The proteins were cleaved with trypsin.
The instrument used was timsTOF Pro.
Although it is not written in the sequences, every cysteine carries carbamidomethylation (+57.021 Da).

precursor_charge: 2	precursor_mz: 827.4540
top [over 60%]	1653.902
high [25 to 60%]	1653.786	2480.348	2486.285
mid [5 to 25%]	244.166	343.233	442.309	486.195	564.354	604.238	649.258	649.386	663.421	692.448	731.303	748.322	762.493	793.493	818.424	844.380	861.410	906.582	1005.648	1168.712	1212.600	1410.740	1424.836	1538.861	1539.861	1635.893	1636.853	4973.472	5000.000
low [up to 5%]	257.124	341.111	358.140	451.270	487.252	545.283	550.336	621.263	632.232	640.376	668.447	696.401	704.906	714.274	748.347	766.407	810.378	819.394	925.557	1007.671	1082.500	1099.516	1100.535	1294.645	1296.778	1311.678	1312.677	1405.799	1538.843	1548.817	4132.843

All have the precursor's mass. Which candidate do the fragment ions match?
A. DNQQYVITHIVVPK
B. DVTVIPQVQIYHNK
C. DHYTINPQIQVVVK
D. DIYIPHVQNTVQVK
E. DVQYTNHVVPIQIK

It is A, DNQQYVITHIVVPK. Ion types: b and y; matched: 20 for A, 1 for B, 1 for C, 1 for D and 1 for E.

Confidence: 99%
Explained peaks: y2 (244.166), y3 (343.233), y4 (442.309), y6 (692.448), y7 (793.493), y8 (906.582), y9 (1005.648), y10 (1168.712), y11 (1296.778), y12 (1424.836), y13 (1538.861), b3 (358.140), b4 (486.195), b5 (649.258), b6 (748.322), b7 (861.410), b9 (1099.516), b10 (1212.600), b11 (1311.678), b12 (1410.740), y11-NH3^2+ (640.376), b3-NH3 (341.111), b5-NH3 (632.232), b6-NH3 (731.303), b7-NH3 (844.380), b9-NH3 (1082.500), b11-NH3 (1294.645), a5 (621.263), precursor (1653.902), int. VITH (451.270), b11 isotope (1312.677), y13 isotope (1539.861)